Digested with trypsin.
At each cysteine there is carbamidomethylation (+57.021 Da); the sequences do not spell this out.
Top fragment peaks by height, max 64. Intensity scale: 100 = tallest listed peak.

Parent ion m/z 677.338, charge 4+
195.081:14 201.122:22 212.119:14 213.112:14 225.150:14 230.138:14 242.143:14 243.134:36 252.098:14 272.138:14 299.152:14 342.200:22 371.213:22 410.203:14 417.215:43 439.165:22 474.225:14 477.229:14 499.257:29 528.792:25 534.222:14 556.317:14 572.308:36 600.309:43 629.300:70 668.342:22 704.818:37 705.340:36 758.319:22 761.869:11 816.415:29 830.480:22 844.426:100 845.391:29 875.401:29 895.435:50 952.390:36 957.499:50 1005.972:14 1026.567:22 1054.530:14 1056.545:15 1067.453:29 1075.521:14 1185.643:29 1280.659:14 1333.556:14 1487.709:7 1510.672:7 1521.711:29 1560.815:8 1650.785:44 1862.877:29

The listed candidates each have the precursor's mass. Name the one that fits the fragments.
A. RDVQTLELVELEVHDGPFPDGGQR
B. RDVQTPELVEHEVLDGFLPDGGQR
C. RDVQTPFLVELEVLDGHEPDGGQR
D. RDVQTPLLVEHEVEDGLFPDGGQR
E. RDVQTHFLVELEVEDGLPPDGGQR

Chosen: C (RDVQTPFLVELEVLDGHEPDGGQR).

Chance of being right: 0.99
Matched peaks:
ion	m/z
b7	844.426
y6	629.300
y8	895.435
b8	957.499
y15	1650.785
y4	417.215
b5	600.309
y13²⁺	704.818
a5	572.308
int. EL	243.134
b12-H2O²⁺	705.340
y9	952.390
y16²⁺	875.401
y10	1067.453
b10	1185.643
y14	1521.711
y17	1862.877
b4	499.257
b9²⁺	528.792
int. LVE	342.200
b3	371.213
y7	758.319
b9	1056.545
b2	272.138
int. QTPF	474.225
y10²⁺	534.222
b11-H2O	1280.659